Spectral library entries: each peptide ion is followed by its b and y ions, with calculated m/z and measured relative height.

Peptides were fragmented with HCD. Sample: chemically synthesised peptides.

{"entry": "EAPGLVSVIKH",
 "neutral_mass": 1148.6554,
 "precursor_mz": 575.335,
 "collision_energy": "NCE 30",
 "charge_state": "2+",
 "data": [[156.08, 22, "y1"], [201.09, 8, "b2"], [284.17, 5, "y2"], [397.26, 3, "y3"], [398.26, 2, "y7 2+"], [426.77, 2, "y8 2+"], [468.25, 2, "b5"], [475.30, 100, "y9 2+"], [496.32, 2, "y4"], [510.81, 3, "y10 2+"], [583.36, 14, "y5"], [682.42, 10, "y6"], [795.51, 5, "y7"], [852.53, 6, "y8"], [949.58, 9, "y9"]]}

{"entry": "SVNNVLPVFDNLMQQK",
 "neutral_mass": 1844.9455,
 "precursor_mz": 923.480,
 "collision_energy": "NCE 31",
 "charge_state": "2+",
 "data": [[147.11, 2, "y1"], [187.11, 5, "b2"], [275.17, 2, "y2"], [301.15, 5, "b3"], [403.23, 4, "y3"], [415.19, 18, "b4"], [514.26, 34, "b5"], [534.27, 9, "y4"], [610.31, 11, "y10 2+"], [627.35, 7, "b6"], [647.35, 3, "y5"], [666.85, 2, "y11 2+"], [761.40, 9, "y6"], [876.42, 6, "y7"], [1023.49, 10, "y8"], [1122.56, 3, "y9"], [1219.61, 100, "y10"], [1332.70, 35, "y11"], [1431.77, 3, "y12"], [1545.81, 1, "y13"]]}

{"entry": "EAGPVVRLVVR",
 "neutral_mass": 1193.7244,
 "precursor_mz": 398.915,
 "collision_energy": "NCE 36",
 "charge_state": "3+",
 "data": [[175.12, 36, "y1"], [201.09, 1, "b2"], [274.19, 5, "y2"], [321.72, 10, "y5 2+"], [371.26, 58, "y6 2+"], [373.26, 8, "y3"], [420.79, 100, "y7 2+"], [469.32, 37, "y8 2+"], [486.34, 16, "y4"], [497.83, 59, "y9 2+"], [533.35, 11, "y10 2+"]]}

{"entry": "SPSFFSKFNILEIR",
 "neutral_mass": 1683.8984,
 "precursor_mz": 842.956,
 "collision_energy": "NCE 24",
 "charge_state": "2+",
 "data": [[175.12, 28, "y1"], [185.09, 16, "b2"], [272.12, 10, "b3"], [288.20, 74, "y2"], [391.20, 6, "b7 2+"], [417.25, 22, "y3"], [419.19, 26, "b4"], [530.33, 22, "y4"], [566.26, 36, "b5"], [633.86, 12, "y10 2+"], [643.41, 10, "y5"], [653.29, 14, "b6"], [699.36, 6, "b12 2+"], [707.40, 56, "y11 2+"], [750.91, 80, "y12 2+"], [757.46, 24, "y6"], [781.39, 36, "b7"], [799.44, 40, "y13 2+"], [904.53, 100, "y7"], [928.46, 18, "b8"], [1032.62, 38, "y8"], [1042.50, 4, "b9"], [1119.65, 68, "y9"], [1155.58, 18, "b10"], [1266.72, 42, "y10"], [1268.67, 16, "b11"], [1397.71, 26, "b12"], [1510.79, 6, "b13"]]}

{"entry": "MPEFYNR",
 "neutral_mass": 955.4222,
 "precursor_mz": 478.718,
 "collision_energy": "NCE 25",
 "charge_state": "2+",
 "data": [[175.12, 1, "y1"], [229.10, 4, "b2"], [289.16, 3, "y2"], [358.14, 5, "b3"], [413.20, 100, "y6 2+"], [452.23, 8, "y3"], [599.29, 18, "y4"], [728.34, 24, "y5"], [825.39, 43, "y6"]]}

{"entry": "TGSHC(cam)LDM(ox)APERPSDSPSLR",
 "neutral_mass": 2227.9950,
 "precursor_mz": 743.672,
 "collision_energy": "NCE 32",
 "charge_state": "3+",
 "data": [[159.08, 9, "b2"], [175.12, 31, "y1"], [383.17, 30, "b4"], [429.72, 5, "y8 2+"], [472.29, 5, "y4"], [507.77, 17, "y9 2+"], [543.20, 20, "b5"], [559.32, 100, "y5"], [620.82, 23, "y11 2+"], [656.34, 20, "y12 2+"], [686.29, 9, "b12 2+"], [729.85, 34, "y13 2+"], [771.31, 20, "b7"], [787.37, 25, "y14 2+"], [835.85, 14, "b15 2+"], [843.91, 45, "y15 2+"], [858.43, 36, "y8"], [879.36, 5, "b16 2+"], [923.92, 81, "y16 2+"], [989.38, 6, "b9"], [992.45, 9, "y17 2+"], [1064.48, 8, "y19 2+"]]}

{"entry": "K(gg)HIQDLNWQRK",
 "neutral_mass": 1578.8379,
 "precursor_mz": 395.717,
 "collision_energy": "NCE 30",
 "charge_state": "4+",
 "data": [[147.11, 65, "y1"], [303.21, 30, "y2"], [309.18, 24, "y4 2+"], [366.20, 34, "y5 2+"], [380.20, 13, "b2"], [422.74, 54, "y6 2+"], [431.27, 78, "y3"], [446.57, 48, "y10 3+"], [480.26, 49, "y7 2+"], [544.29, 60, "y8 2+"], [600.83, 72, "y9 2+"], [617.35, 100, "y4"], [669.36, 88, "y10 2+"], [731.39, 78, "y5"], [959.51, 17, "y7"], [1087.56, 19, "y8"]]}